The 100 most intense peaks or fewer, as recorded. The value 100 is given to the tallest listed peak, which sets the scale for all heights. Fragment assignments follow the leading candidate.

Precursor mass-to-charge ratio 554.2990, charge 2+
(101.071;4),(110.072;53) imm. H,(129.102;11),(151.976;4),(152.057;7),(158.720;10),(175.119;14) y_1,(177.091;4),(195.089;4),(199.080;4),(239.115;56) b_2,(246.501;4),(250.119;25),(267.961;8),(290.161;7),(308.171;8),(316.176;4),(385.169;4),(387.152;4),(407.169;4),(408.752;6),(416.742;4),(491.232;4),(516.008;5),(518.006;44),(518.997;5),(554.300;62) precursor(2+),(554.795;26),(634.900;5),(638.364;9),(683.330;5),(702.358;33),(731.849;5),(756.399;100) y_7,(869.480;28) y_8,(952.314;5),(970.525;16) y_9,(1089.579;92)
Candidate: HTIPANIADR (highly likely, 90%)
Modifications: none; Molecular formula: C47H78N16O15; Monoisotopic mass: 1106.5833 Da; Precursor error: +0.2 ppm; Bond coverage: 4 of 9; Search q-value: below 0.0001; Protein's organism: Escherichia coli; Residues whose order the peaks leave open: P4-D9

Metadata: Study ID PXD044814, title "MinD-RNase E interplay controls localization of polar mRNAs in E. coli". The sample was prepared from Escherichia coli. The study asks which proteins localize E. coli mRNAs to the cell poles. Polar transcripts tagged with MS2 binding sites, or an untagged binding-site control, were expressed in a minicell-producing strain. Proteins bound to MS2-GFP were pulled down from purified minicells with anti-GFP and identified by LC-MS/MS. Sample conditions: strain: chi1488 (minicell-producing); material: minicells (cell poles); extract: anti-GFP pull-down of MS2-GFP-bound RNA, on-bead tryptic digest. The enzyme used for digestion was trypsin. MS/MS acquired on Q Exactive Plus. The peak lists were processed by MaxQuant, which moves fragments of known charge to their 1+ m/z.